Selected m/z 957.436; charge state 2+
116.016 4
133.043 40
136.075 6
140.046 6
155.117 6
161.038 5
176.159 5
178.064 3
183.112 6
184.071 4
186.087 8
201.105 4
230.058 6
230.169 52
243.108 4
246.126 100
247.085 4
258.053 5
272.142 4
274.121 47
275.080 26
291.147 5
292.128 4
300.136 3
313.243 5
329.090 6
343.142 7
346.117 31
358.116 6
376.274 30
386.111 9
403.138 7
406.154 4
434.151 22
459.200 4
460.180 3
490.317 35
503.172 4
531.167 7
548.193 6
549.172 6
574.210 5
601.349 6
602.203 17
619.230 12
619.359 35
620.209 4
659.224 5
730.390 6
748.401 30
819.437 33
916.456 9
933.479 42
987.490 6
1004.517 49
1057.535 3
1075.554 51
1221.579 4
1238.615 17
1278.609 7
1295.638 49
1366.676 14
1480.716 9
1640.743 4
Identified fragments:
m/z 376.274: y1
m/z 490.317: y2
m/z 619.359: y3
m/z 748.401: y4
m/z 819.437: y5
m/z 933.479: y6
m/z 1004.517: y7
m/z 1075.554: y8
m/z 1238.615: y9
m/z 1295.638: y10
m/z 1366.676: y11
m/z 1480.716: y12
m/z 1640.743: y13
m/z 274.121: b2
m/z 434.151: b3
m/z 548.193: b4
m/z 619.230: b5
m/z 601.349: y3-H2O
m/z 730.390: y4-H2O
m/z 916.456: y6-NH3
m/z 987.490: y7-NH3
m/z 1057.535: y8-H2O
m/z 1221.579: y9-NH3
m/z 1278.609: y10-NH3
m/z 531.167: b4-NH3
m/z 602.203: b5-NH3
m/z 659.224: b6-NH3
m/z 133.043: a1
m/z 246.126: a2
m/z 406.154: a3
m/z 186.087: internal-NA
m/z 243.108: internal-NAG
m/z 247.085: internal-C[Carbamidomethyl]N-CO
m/z 275.080: internal-C[Carbamidomethyl]N
m/z 292.128: internal-AGY
m/z 346.117: internal-C[Carbamidomethyl]NA
m/z 403.138: internal-C[Carbamidomethyl]NAG
m/z 459.200: internal-IC[Carbamidomethyl]NA
m/z 136.075: imm(Y)
m/z 230.169: cleaved tag
Suggested sequence: C[Carbamidomethyl]IC[Carbamidomethyl]NAGYAANAEENK[TMT6plex]
Reliability: 99%
Also possible: none close
Modifications: carbamidomethylation on C1, carbamidomethylation on C3 and a TMT 6/10/11-plex tag on K15
Monoisotopic mass: 1912.8610 Da
Explained intensity: 88%
Bond coverage: 13 of 14
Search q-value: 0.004
Measured neutral mass: 1912.857 Da

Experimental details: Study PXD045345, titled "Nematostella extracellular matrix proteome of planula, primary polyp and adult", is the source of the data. Organism: Nematostella vectensis. Conditions of this sample: material: decellularized mesoglea (extracellular matrix). Proteolytic enzyme: trypsin. MS/MS acquired on Q Exactive.